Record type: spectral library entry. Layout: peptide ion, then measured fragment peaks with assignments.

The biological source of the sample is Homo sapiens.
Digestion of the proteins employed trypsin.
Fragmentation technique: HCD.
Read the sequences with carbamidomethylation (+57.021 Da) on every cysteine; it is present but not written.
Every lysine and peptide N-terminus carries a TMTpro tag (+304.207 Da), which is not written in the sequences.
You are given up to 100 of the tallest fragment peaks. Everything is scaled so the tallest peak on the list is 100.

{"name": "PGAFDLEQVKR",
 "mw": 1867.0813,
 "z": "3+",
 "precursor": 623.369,
 "mz": [110.071, 120.081, 136.075, 158.092, 175.119, 186.087, 226.082, 230.171, 232.178, 233.180, 240.097, 241.081, 258.108, 259.092, 262.151, 273.682, 297.118, 305.215, 315.129, 338.204, 341.144, 352.113, 369.140, 376.288, 388.289, 390.304, 404.284, 417.778, 418.299, 426.161, 451.321, 459.290, 508.343, 530.326, 531.321, 538.841, 546.357, 554.219, 563.318, 579.379, 590.340, 590.394, 595.317, 598.389, 618.415, 630.380, 647.404, 649.844, 658.373, 674.398, 675.399, 677.392, 744.421, 776.447, 782.441, 792.422, 803.444, 804.441, 812.299, 819.966, 821.468, 845.969, 847.474, 847.977, 853.483, 853.982, 854.480, 856.485, 904.503, 915.543, 918.543, 919.545, 921.555, 932.499, 963.591, 1019.545, 1034.547, 1061.540, 1076.675, 1162.609, 1191.700, 1338.772, 1408.754, 1409.789, 1466.817, 1467.823, 1528.783, 1529.790, 1535.814, 1536.821, 1537.816, 1540.824, 1543.821, 1545.817, 1547.811, 1551.829, 1553.832, 1555.839, 1557.849, 1583.838],
 "rel": [32.5, 26.4, 37.1, 11.6, 52.3, 29.0, 7.8, 32.1, 7.7, 14.2, 20.1, 29.6, 23.7, 10.7, 36.3, 7.0, 7.8, 42.7, 18.2, 9.4, 7.1, 12.3, 8.9, 7.9, 13.0, 14.1, 37.9, 11.2, 76.5, 14.8, 38.1, 10.1, 12.9, 22.8, 11.5, 44.5, 83.4, 8.7, 10.8, 7.2, 9.6, 9.7, 7.1, 18.5, 14.2, 11.8, 13.6, 7.9, 8.6, 8.9, 100.0, 9.5, 27.8, 20.4, 19.9, 50.3, 8.0, 88.4, 8.4, 10.4, 8.1, 8.7, 8.4, 10.0, 17.4, 44.5, 64.0, 73.7, 8.7, 9.9, 8.2, 12.4, 13.3, 30.0, 7.8, 7.4, 13.9, 15.7, 13.7, 7.2, 12.4, 12.8, 7.4, 7.5, 11.3, 12.2, 7.0, 9.9, 7.1, 8.6, 8.9, 8.3, 13.7, 25.5, 33.6, 16.5, 37.8, 34.9, 33.9, 7.0],
 "label": ["", "Imm-F", "", "y1-NH3", "y1", "", "", "", "", "", "", "", "", "", "", "", "", "intact tag", "", "", "", "", "", "", "", "", "", "y4++", "", "", "", "b2", "", "b3", "", "y6++", "", "", "", "", "", "y2-NH3", "", "", "", "", "", "", "", "", "", "b4", "", "", "", "b5", "", "", "", "", "", "", "", "", "", "", "", "", "", "", "", "", "", "", "y5", "", "b7", "", "y6", "b8", "y7", "y8", "", "", "y10", "y10 iso1", "", "", "", "", "", "", "", "", "", "", "", "", "", ""]}
Confidence: secure, 99%

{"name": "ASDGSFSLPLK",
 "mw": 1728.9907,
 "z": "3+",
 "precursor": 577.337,
 "mz": [110.071, 120.081, 136.075, 155.117, 159.091, 172.075, 173.128, 175.118, 183.149, 189.102, 207.112, 211.144, 217.097, 225.098, 226.082, 230.172, 232.178, 233.181, 235.107, 243.108, 280.654, 286.118, 289.660, 304.128, 305.215, 329.679, 331.233, 338.682, 343.675, 347.690, 348.257, 352.196, 352.677, 353.182, 361.688, 376.252, 387.716, 388.217, 388.290, 403.211, 412.217, 418.300, 426.215, 442.273, 444.257, 445.272, 450.318, 451.321, 452.219, 460.725, 461.228, 463.285, 469.730, 473.269, 473.772, 476.260, 478.738, 501.321, 501.778, 533.326, 564.405, 574.388, 623.328, 623.830, 635.333, 643.448, 649.345, 660.453, 661.457, 680.393, 686.341, 694.370, 703.383, 704.353, 719.387, 721.364, 722.364, 773.376, 774.421, 774.542, 775.427, 841.436, 851.423, 866.426, 869.433, 920.447, 928.470, 929.474, 938.454, 939.457, 956.466, 957.467, 1001.544, 1002.553, 1041.553, 1042.554, 1051.541, 1052.541, 1069.549, 1070.553],
 "rel": [2.8, 100.0, 3.6, 1.4, 5.6, 1.1, 3.1, 1.2, 23.7, 1.6, 4.3, 6.5, 12.2, 2.8, 3.8, 3.3, 1.5, 4.8, 2.9, 2.4, 1.7, 1.3, 1.5, 5.6, 6.4, 2.4, 17.5, 2.9, 1.8, 2.8, 1.9, 4.5, 1.4, 1.9, 1.6, 12.3, 4.8, 7.2, 3.3, 1.2, 2.8, 1.6, 1.4, 2.1, 1.1, 1.4, 2.1, 62.2, 1.1, 2.9, 3.3, 6.3, 2.2, 1.2, 1.6, 2.1, 1.9, 1.1, 1.9, 1.3, 33.2, 2.5, 2.0, 3.5, 23.5, 1.3, 1.5, 1.4, 75.8, 1.4, 1.8, 7.0, 1.5, 30.6, 2.8, 1.7, 52.6, 1.2, 1.4, 1.4, 1.8, 5.6, 3.1, 1.2, 8.9, 1.4, 3.6, 4.6, 29.5, 31.9, 13.7, 14.7, 1.4, 1.8, 1.1, 2.4, 1.6, 2.1, 1.4, 1.7],
 "label": ["", "Imm-F", "", "", "", "", "", "", "int LP-CO", "", "int SF-CO", "int LP", "int SF-H2O", "", "", "", "", "", "int SF", "", "", "", "", "", "intact tag", "", "y3++", "", "", "", "a1", "", "", "", "", "b1", "", "", "", "", "", "", "", "", "", "b2-H2O", "", "y1", "", "", "", "b2", "", "", "", "", "", "", "", "", "y2", "", "", "", "b4", "y3-H2O", "", "", "y3", "", "", "a5", "", "b5-H2O", "", "", "b5", "", "", "y4", "", "a6", "b6-H2O", "", "b6", "", "a7", "", "b7-H2O", "b7-H2O iso1", "b7", "b7 iso1", "", "", "a8", "", "b8-H2O", "", "b8", "b8 iso1"]}
Confidence: secure, 99%

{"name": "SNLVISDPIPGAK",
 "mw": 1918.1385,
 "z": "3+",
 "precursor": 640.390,
 "mz": [110.071, 114.844, 114.956, 116.071, 120.081, 136.076, 155.081, 175.119, 183.113, 183.149, 185.092, 185.164, 196.060, 198.124, 201.123, 211.144, 213.087, 213.160, 226.118, 230.171, 232.178, 233.181, 244.129, 282.108, 282.182, 298.140, 300.119, 305.215, 310.192, 316.150, 338.720, 359.726, 372.224, 388.289, 392.248, 413.203, 416.268, 418.299, 425.167, 444.259, 445.261, 451.321, 478.297, 483.319, 488.280, 506.291, 515.294, 516.295, 522.358, 539.861, 578.376, 579.380, 591.379, 596.882, 618.371, 619.375, 646.411, 658.421, 669.389, 675.428, 676.432, 690.449, 701.420, 707.408, 717.444, 718.443, 789.518, 803.533, 831.527, 862.508, 886.570, 900.549, 918.560, 935.587, 1015.575, 1016.576, 1033.586, 1034.589, 1131.641, 1243.720, 1244.728],
 "rel": [5.9, 1.4, 1.3, 4.3, 2.6, 1.0, 20.1, 1.6, 2.0, 26.2, 4.1, 1.6, 8.3, 1.1, 1.3, 3.7, 2.3, 1.7, 5.9, 4.3, 1.6, 4.2, 2.0, 1.4, 1.2, 4.5, 4.0, 6.1, 5.0, 2.5, 42.3, 9.5, 1.0, 3.2, 4.3, 2.3, 1.7, 1.2, 1.1, 1.4, 1.7, 26.5, 1.4, 2.9, 1.2, 27.6, 1.9, 3.0, 22.3, 1.1, 1.6, 56.2, 11.8, 3.5, 2.4, 81.9, 1.3, 1.4, 1.0, 2.2, 100.0, 7.8, 1.5, 2.0, 2.0, 81.3, 1.7, 1.6, 18.3, 1.4, 2.7, 2.8, 5.6, 1.8, 4.6, 4.7, 33.2, 33.5, 2.3, 1.6, 1.9],
 "label": ["", "", "", "", "", "", "int PG", "", "int IS-H2O", "int PI-CO", "int DP-CO", "int LV-CO", "", "", "int IS", "int PI", "int DP", "int LV", "int PGA", "", "", "", "", "int SDP-H2O", "", "int ISD-H2O", "int SDP", "intact tag", "", "int ISD", "y4++", "", "", "", "b1", "int ISDP", "", "", "", "", "", "y1", "a2", "", "b2-H2O", "b2", "", "", "y2", "", "", "y3", "a3", "", "", "b3", "", "y4-H2O", "", "", "y4", "a4", "b4-NH3", "", "", "b4", "y5", "a5", "b5", "", "y6", "b6-H2O", "b6", "", "b7-H2O", "b7-H2O iso1", "b7", "b7 iso1", "", "b9", "b9 iso1"]}
Confidence: secure, 99%

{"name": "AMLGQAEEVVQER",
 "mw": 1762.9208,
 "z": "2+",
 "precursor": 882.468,
 "mz": [110.071, 112.087, 116.070, 158.092, 175.119, 178.090, 178.202, 178.313, 178.536, 178.647, 178.759, 178.870, 186.087, 201.087, 228.134, 230.171, 232.178, 233.180, 241.081, 258.107, 259.092, 269.123, 287.135, 299.170, 304.161, 305.215, 330.129, 339.204, 347.715, 348.257, 376.252, 397.182, 398.166, 403.232, 415.194, 429.198, 432.219, 438.751, 451.321, 479.297, 503.272, 507.292, 514.262, 515.207, 531.287, 567.790, 592.381, 614.275, 620.376, 628.292, 630.355, 636.335, 677.397, 694.426, 727.361, 741.385, 759.399, 777.460, 783.402, 805.455, 858.397, 873.460, 873.955, 876.492, 888.439, 959.476, 1005.534, 1069.523, 1070.512, 1073.505, 1087.537, 1106.581, 1134.576, 1144.556, 1205.650, 1233.644, 1257.640, 1332.708, 1371.654, 1388.680, 1459.717, 1513.731, 1516.737, 1530.752, 1531.750, 1534.762, 1584.766, 1585.765, 1588.776, 1589.781, 1591.781, 1601.792, 1602.788, 1603.789, 1606.799, 1608.805, 1630.787, 1631.783, 1632.790, 1637.800],
 "rel": [3.2, 3.0, 3.9, 7.0, 39.0, 3.5, 4.3, 2.7, 2.0, 2.1, 3.1, 2.5, 4.4, 4.8, 2.5, 11.1, 3.6, 5.8, 2.6, 2.2, 3.4, 2.6, 4.6, 1.9, 5.1, 14.1, 5.2, 2.6, 2.1, 13.1, 41.3, 5.6, 3.8, 4.7, 5.2, 2.5, 7.2, 9.6, 2.8, 6.4, 4.6, 33.7, 2.8, 1.8, 8.8, 2.0, 4.5, 2.3, 22.8, 2.5, 23.9, 3.5, 10.1, 3.5, 1.9, 2.2, 22.5, 3.6, 3.7, 19.2, 1.8, 2.1, 4.2, 10.2, 8.1, 14.5, 10.0, 2.0, 3.2, 2.1, 6.5, 2.2, 17.3, 37.6, 1.9, 9.8, 24.0, 4.3, 1.8, 26.0, 12.4, 2.0, 2.3, 1.8, 6.1, 10.7, 4.7, 13.2, 6.9, 9.5, 11.1, 22.5, 76.7, 100.0, 47.7, 70.0, 2.8, 3.4, 4.6, 3.3],
 "label": ["", "Imm-R-NH3", "", "y1-NH3", "y1", "", "", "", "", "", "", "", "int GQ", "int AE", "int VQ", "", "", "", "int EE-H2O", "int QE", "int EE", "", "y2-NH3", "int LGQ", "y2", "intact tag", "int AEE", "", "", "a1", "b1", "", "", "", "y3-NH3", "int AEEV", "y3", "", "", "a2", "", "b2", "y4-NH3", "", "y4", "", "a3", "", "b3", "", "y5", "", "b4", "", "", "y6-H2O", "y6", "a5", "", "b5", "", "prec-H2O++", "prec-NH3++", "b6", "y7", "y8", "b7", "y9-H2O", "y9-NH3", "", "y9", "a8", "b8", "y10", "a9", "b9", "y11", "b10", "y12-NH3", "y12", "", "", "", "", "", "", "", "", "", "", "", "", "", "", "", "", "", "", "", ""]}
Confidence: secure, 99%

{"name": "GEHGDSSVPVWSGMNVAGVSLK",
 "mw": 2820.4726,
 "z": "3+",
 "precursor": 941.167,
 "mz": [110.071, 159.091, 169.133, 186.123, 197.128, 214.118, 230.171, 232.179, 233.181, 246.090, 274.118, 303.112, 305.215, 313.129, 314.673, 323.171, 383.207, 388.290, 390.144, 400.697, 420.242, 435.208, 444.214, 451.321, 452.228, 469.718, 473.731, 478.724, 487.729, 489.211, 491.279, 509.251, 514.260, 519.252, 523.265, 527.260, 528.258, 537.263, 548.300, 549.304, 559.194, 564.405, 576.223, 576.783, 582.300, 585.789, 621.324, 628.337, 635.324, 635.391, 635.824, 650.438, 651.437, 662.385, 663.389, 675.289, 685.360, 706.372, 706.872, 714.366, 714.867, 728.361, 728.862, 750.504, 755.317, 763.375, 771.875, 772.351, 773.344, 791.384, 791.884, 800.387, 806.517, 807.526, 826.456, 869.405, 871.409, 878.563, 887.417, 922.933, 923.433, 938.430, 946.455, 956.440, 972.964, 974.450, 977.630, 1027.511, 1037.499, 1045.522, 1055.506, 1073.515, 1073.622, 1091.671, 1171.575, 1241.641, 1269.639, 1279.734, 1280.740, 1366.767],
 "rel": [9.5, 32.0, 26.3, 5.8, 27.2, 6.1, 12.7, 4.5, 7.2, 5.1, 5.6, 5.2, 11.7, 6.2, 9.2, 6.6, 12.9, 7.1, 7.0, 26.9, 10.7, 10.0, 21.9, 78.9, 4.6, 37.6, 7.3, 72.7, 31.0, 6.6, 17.5, 4.9, 10.6, 9.0, 13.7, 10.3, 68.7, 37.7, 4.6, 6.8, 5.0, 35.7, 6.3, 6.3, 5.2, 19.8, 5.6, 21.6, 28.3, 4.5, 29.3, 4.5, 100.0, 5.4, 6.9, 5.6, 6.0, 5.2, 6.2, 5.3, 6.8, 7.9, 9.9, 20.2, 5.3, 6.2, 7.6, 12.2, 8.5, 13.5, 16.9, 44.1, 4.5, 76.9, 5.8, 5.8, 10.6, 84.2, 13.6, 4.5, 8.3, 8.6, 11.0, 41.7, 4.7, 40.4, 13.7, 10.8, 4.5, 41.0, 47.8, 95.0, 5.3, 12.8, 4.5, 7.8, 23.0, 5.7, 6.4, 6.3],
 "label": ["Imm-H", "Imm-W", "int VP-CO", "int NV-CO", "int VP", "int NV", "", "", "", "int MN", "int WS", "int GMN", "intact tag", "", "b3++", "", "int PVW", "", "int SGMN", "b5++", "", "b6-H2O++", "b6++", "y1", "", "", "", "b7-H2O++", "b7++", "", "b2", "", "", "", "", "int PVWSG", "b8-H2O++", "b8++", "", "", "", "y2", "", "b9-H2O++", "", "b9++", "", "b3", "b10++", "", "b10++ iso1", "", "y3", "", "", "", "b4", "", "", "", "", "b11++", "b11++ iso1", "y4", "", "", "b12++", "", "", "b13-H2O++", "b13-H2O++ iso1", "b5", "", "y5", "y13++", "b6-H2O", "", "y6", "b6", "b15++", "b15++ iso1", "", "a7", "b7-H2O", "", "b7", "y7", "", "", "a8", "b8-H2O", "b8", "", "y8", "", "a10", "b10", "y10", "y10 iso1", "y11"]}
Confidence: secure, 99%

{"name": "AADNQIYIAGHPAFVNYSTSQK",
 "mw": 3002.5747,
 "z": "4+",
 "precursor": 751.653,
 "mz": [110.071, 116.071, 119.049, 120.081, 136.075, 143.081, 161.092, 167.092, 169.097, 171.076, 181.060, 189.087, 216.098, 226.082, 230.077, 230.171, 233.092, 233.182, 249.159, 250.118, 266.124, 277.154, 278.113, 281.189, 281.680, 290.194, 301.678, 305.215, 316.165, 325.196, 329.678, 333.709, 338.684, 341.109, 347.135, 347.197, 351.213, 376.253, 379.209, 387.239, 388.289, 402.713, 415.233, 436.744, 447.290, 450.318, 451.321, 459.254, 514.276, 529.276, 540.786, 542.271, 561.366, 562.315, 562.356, 563.309, 579.380, 597.329, 648.408, 649.386, 666.411, 676.359, 680.350, 692.335, 693.395, 715.888, 723.357, 729.886, 767.459, 776.424, 778.413, 794.388, 799.933, 803.414, 804.417, 813.931, 818.470, 854.490, 857.424, 873.467, 887.465, 889.511, 900.477, 907.477, 917.501, 923.003, 937.000, 956.500, 980.024, 994.020, 1061.553, 1070.539, 1076.055, 1080.564, 1110.062, 1193.647, 1264.686, 1302.630, 1321.706, 1458.764],
 "rel": [29.7, 2.8, 5.7, 3.8, 100.0, 3.4, 6.0, 5.6, 6.6, 8.9, 3.1, 5.7, 5.2, 3.0, 4.2, 6.6, 3.5, 2.8, 4.7, 5.8, 4.1, 2.8, 2.8, 6.6, 8.3, 3.7, 3.6, 9.3, 10.2, 3.8, 3.4, 2.9, 12.3, 4.0, 2.8, 12.7, 2.8, 17.9, 3.3, 3.5, 5.9, 22.4, 4.6, 2.9, 17.9, 3.4, 72.9, 14.1, 5.4, 8.3, 8.2, 6.8, 3.8, 21.4, 12.5, 3.1, 29.8, 2.9, 2.9, 3.5, 40.9, 15.4, 3.5, 4.4, 3.3, 13.2, 4.4, 18.7, 22.0, 5.2, 4.5, 5.3, 3.9, 3.8, 63.3, 16.0, 12.4, 12.8, 4.3, 15.3, 27.6, 3.1, 2.8, 4.4, 28.6, 4.2, 21.1, 3.4, 4.7, 32.2, 3.1, 9.7, 4.0, 18.6, 2.8, 11.5, 8.1, 3.0, 14.9, 6.9],
 "label": ["Imm-H", "", "", "Imm-F", "Imm-Y", "", "int ST-CO", "", "int PA", "int ST-H2O", "", "int ST", "int SQ", "", "int DN", "", "", "", "int IY-CO", "int NY-CO", "int AGH", "int IY", "int NY", "", "y2-NH3++", "y2++", "", "intact tag", "int PAF", "y3-NH3++", "", "y3++", "", "", "", "", "", "b1", "int IAGH", "", "", "", "int PAFV", "", "b2", "", "y1", "", "", "int PAFVN", "", "", "y2-H2O", "b3", "y2-NH3", "", "y2", "", "", "y3-NH3", "y3", "b4", "", "int PAFVNY", "", "y10-H2O++", "", "b11++", "y4", "a5", "b12++", "", "", "", "b5", "b13++", "", "y5", "", "", "b14++", "a6", "b6-NH3", "", "b6", "", "b15++", "", "", "b16++", "", "", "", "b7", "b18-H2O++", "b8", "b9", "", "b10", "b11"]}
Confidence: secure, 99%